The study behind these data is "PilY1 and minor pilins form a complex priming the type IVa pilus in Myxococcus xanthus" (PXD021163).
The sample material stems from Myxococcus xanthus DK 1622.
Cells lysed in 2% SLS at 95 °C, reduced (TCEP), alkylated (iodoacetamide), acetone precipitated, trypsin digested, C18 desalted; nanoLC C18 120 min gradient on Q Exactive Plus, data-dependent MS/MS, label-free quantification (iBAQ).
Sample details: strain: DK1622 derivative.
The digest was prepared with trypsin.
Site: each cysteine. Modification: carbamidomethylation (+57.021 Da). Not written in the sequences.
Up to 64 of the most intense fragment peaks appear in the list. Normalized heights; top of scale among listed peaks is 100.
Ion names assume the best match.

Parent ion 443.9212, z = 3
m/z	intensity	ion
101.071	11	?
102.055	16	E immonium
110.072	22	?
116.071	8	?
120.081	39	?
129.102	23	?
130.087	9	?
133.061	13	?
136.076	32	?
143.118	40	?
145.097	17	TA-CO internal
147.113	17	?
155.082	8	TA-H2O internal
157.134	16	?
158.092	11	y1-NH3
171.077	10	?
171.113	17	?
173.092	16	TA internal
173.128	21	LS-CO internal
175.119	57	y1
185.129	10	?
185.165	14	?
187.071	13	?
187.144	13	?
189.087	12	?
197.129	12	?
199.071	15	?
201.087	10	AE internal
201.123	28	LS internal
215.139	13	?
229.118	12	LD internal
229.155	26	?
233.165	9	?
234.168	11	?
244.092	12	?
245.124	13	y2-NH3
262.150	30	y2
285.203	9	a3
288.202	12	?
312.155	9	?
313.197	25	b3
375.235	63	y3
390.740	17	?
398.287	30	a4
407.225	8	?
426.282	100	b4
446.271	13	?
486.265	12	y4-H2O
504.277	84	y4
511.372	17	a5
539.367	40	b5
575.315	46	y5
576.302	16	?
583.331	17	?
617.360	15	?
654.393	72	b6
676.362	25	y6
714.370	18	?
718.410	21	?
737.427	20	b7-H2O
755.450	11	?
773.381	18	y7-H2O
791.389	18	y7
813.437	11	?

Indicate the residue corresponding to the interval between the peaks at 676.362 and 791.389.
The gap comes to 115.027. The residue that fits is aspartate (D), residue mass 115.027.

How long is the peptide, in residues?
12 residues in total.

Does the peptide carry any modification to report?
Negative.

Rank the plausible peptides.
RGVLLDTAELSR (prob. 99%)

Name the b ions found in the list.
b3, b4, b5 and b6.

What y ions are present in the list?
y1, y2, y3, y4, y5, y6 and y7.

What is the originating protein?
DNA polymerase I (polA, Q1D7R1), residues 525 to 536.

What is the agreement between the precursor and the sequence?
The deviation from the calculated m/z of 443.9210 is +0.4 ppm.